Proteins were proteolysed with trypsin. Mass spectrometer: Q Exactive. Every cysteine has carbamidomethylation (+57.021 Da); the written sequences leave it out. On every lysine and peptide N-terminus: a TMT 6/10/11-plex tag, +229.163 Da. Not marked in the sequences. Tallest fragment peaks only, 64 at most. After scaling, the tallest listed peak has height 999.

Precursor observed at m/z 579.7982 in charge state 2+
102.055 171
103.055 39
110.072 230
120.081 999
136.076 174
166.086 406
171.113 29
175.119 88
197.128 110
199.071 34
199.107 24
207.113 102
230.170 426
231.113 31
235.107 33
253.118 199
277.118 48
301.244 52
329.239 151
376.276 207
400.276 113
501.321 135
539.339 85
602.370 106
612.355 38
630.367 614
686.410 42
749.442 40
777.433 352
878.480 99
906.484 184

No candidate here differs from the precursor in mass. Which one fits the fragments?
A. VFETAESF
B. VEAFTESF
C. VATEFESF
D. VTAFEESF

Answer: C, VATEFESF. A count of matched b and y ions gives 5 for A, 5 for B, 8 for C and 6 for D.

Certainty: very strong
Ions assigned: 102.055 immonium E | 120.081 immonium F | 166.086 y1 | 230.170 intact tag | 235.107 y2-H2O | 253.118 y2 | 277.118 int(EF) | 301.244 a1 | 329.239 b1 | 400.276 b2 | 501.321 b3 | 602.370 a4 | 612.355 b4-H2O | 630.367 b4 | 749.442 a5 | 777.433 b5 | 878.480 a6 | 906.484 b6